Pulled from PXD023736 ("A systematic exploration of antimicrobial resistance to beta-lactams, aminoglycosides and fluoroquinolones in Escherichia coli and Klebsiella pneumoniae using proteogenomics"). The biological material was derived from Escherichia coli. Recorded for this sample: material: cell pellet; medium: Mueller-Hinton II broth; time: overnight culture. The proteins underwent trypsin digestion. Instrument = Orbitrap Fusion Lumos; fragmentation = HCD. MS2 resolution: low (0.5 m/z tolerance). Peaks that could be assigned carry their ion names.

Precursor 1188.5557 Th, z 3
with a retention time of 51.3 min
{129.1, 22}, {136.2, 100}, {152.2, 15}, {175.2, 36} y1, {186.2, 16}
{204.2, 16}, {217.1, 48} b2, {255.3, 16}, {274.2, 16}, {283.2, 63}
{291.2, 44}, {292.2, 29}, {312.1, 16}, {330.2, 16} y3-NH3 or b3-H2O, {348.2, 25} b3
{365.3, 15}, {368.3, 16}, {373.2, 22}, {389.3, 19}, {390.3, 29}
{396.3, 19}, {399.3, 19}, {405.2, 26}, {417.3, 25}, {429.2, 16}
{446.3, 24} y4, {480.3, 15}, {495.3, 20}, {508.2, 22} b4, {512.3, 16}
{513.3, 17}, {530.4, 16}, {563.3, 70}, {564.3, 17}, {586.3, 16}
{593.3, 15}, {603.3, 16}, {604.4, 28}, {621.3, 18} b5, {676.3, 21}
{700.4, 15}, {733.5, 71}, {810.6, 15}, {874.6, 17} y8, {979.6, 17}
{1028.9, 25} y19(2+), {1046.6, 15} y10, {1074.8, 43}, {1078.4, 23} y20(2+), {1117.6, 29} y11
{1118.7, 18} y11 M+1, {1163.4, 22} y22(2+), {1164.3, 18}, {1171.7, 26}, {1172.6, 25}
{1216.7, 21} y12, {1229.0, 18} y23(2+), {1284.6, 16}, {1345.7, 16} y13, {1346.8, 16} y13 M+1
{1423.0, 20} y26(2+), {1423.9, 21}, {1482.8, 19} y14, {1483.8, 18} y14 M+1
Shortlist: {"SEMC(cam)LVMEQMGLVVEAHHHEVATAGQNEVATR": "99%"}
Modifications: carbamidomethylation on C4
Monoisotopic mass: 3562.6425 Da
Precursor error: +0.8 ppm
Explained intensity: 30%
Bond coverage: 17 of 31
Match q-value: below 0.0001
Observed mass: 3562.645 Da